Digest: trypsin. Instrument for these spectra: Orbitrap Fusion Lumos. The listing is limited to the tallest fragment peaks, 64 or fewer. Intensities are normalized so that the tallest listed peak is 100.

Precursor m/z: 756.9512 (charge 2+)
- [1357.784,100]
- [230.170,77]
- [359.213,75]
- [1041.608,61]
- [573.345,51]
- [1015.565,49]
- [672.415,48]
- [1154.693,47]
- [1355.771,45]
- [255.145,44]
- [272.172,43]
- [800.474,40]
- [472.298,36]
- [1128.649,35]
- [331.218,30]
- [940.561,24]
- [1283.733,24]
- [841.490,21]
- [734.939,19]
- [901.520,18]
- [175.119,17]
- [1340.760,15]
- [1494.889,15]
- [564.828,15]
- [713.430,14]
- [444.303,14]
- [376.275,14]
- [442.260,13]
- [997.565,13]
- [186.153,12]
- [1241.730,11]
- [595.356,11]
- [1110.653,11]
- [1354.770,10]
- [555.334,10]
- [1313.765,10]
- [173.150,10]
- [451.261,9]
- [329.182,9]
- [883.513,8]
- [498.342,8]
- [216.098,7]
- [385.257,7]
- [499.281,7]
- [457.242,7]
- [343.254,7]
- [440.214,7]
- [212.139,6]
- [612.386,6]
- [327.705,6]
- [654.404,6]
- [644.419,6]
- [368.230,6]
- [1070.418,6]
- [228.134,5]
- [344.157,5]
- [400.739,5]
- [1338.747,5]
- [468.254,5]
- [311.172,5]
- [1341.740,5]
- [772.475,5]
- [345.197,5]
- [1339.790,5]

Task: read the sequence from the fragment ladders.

With m/z 756.9512 and charge 2+, the precursor has a neutral mass of 1511.888 Da.

y series, reading in from the C-terminus, initial value water plus a proton (19.018):
y1 175.119: +156.101 = R
y2 272.172: +97.053 = P
y3 385.257: +113.085 = L/I
y4 498.342: +113.085 = L/I
y5 612.386: +114.044 = N
y6 713.430: +101.044 = T
y7 841.490: +128.060 = Q
y8 940.561: +99.071 = V
y9 1041.608: +101.047 = T
y10 1154.693: +113.085 = L/I
Step from the last y ion to MH+: 358.20 = E with the terminal +229.16

The b-ion series, read from the N-terminus, with a start of 1.007 (one proton):
b1 359.213: +358.206 = E with the terminal +229.16
b2 472.298: +113.085 = L/I
b3 573.345: +101.047 = T
b4 672.415: +99.070 = V
b5 800.474: +128.059 = Q
b6 901.520: +101.046 = T
b7 1015.565: +114.045 = N
b8 1128.649: +113.084 = L/I
b9 1241.730: +113.081 = L/I
The last b ion falls 253.15 short of MH+ minus water, which corresponds to possibly P + R

Matched peptide: [+229.1629]-EITVQTNLLPR. Calculated mass: 1511.887 Da. Note that the steps do not separate L from I.

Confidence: almost certain
Assignments:
175.12,y1
216.10,internal TN
228.13,internal VQ
230.17,intact tag
255.15,y2-NH3
272.17,y2
311.17,internal TVQ-H2O
329.18,internal TVQ
331.22,a1
344.16,internal QTN
359.21,b1
368.23,y3-NH3
385.26,y3
444.30,a2
457.24,internal QTNL
472.30,b2
498.34,y4
555.33,b3-H2O
573.35,b3
595.36,y5-NH3
612.39,y5
644.42,a4
654.40,b4-H2O
672.42,b4
713.43,y6
772.48,a5
800.47,b5
841.49,y7
883.51,b6-H2O
901.52,b6
940.56,y8
1015.57,b7
1041.61,y9
1128.65,b8
1154.69,y10
1241.73,b9